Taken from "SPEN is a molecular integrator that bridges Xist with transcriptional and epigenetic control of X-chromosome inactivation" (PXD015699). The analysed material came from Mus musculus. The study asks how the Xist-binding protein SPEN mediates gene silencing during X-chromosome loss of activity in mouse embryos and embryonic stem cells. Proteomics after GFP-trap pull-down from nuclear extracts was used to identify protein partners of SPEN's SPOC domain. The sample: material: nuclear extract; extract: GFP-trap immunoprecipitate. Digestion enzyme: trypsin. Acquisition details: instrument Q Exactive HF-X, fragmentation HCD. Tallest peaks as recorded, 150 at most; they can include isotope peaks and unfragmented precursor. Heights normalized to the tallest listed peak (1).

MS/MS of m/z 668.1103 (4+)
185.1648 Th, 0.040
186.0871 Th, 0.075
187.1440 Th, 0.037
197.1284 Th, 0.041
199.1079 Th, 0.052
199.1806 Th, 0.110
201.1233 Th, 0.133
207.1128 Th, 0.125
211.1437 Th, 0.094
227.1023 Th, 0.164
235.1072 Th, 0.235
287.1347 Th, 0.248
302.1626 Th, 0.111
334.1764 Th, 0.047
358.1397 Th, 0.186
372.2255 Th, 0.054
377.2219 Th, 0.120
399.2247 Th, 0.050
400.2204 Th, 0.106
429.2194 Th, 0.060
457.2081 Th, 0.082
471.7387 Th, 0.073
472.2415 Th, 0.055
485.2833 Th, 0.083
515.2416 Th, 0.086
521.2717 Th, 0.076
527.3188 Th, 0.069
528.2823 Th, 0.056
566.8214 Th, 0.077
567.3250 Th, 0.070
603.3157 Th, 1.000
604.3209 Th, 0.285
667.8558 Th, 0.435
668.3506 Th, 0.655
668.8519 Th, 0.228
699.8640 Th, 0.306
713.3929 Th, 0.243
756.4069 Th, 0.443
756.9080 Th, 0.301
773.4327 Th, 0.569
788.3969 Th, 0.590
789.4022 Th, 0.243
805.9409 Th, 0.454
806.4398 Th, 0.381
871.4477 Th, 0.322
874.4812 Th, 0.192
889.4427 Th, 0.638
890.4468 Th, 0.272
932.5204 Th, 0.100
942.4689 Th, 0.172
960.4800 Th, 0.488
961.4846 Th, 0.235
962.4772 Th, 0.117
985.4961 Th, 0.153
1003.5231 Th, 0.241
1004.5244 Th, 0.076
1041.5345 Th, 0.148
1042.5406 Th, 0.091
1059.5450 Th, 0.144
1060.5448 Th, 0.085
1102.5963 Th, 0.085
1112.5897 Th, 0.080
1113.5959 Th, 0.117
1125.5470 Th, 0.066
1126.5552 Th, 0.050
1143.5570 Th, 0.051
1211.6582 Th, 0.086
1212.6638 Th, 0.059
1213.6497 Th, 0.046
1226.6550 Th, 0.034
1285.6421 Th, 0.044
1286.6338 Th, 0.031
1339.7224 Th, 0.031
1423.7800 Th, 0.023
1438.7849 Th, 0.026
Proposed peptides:
  TANLDKEVNKGDILVVATGQPEMVK 99%
Modifications: none | Elemental formula: C115H197N31O39S | Monoisotopic mass: 2668.4106 Da | Mass error: +0.6 ppm | Intensity explained: 64% | Bonds covered: 15 of 24 | Protein: C-1-tetrahydrofolate synthase, cytoplasmic (Mthfd1, Q922D8) | Residues: 199-223 | Measured neutral mass: 2668.412 Da | Residues whose order the peaks leave open: T1-N3, K6-V8, G11-D12, G19-Q20, P21-E22, M23-K25
Annotated peaks:
377.2219,y3
603.3157,y5
302.1626,y5^2
788.3969,y7
889.4427,y8
960.4800,y9
1059.5450,y10
287.1347,b3
400.2204,b4
515.2416,b5
871.4477,b8
985.4961,b9
1113.5959,b10
1285.6421,b12
429.2194,b12^3
699.8640,b13^2
756.4069,b14^2
805.9409,b15^2
942.4689,y9-H2O
471.7387,y9-H2O^2
1041.5345,y10-H2O
521.2717,y10-H2O^2
932.5204,b18-H2O^2
372.2255,a4
186.0871,int. AN
199.1079,int. PE-CO
227.1023,int. PE
399.2247,int. GDIL
457.2081,int. PEMV
472.2415,int. DKEV
604.3209,y5 13C
756.9080,b14^2 13C
789.4022,y7 13C
806.4398,b15^2 13C
890.4468,y8 13C
961.4846,y9 13C
1042.5406,y10-H2O 13C
1060.5448,y10 13C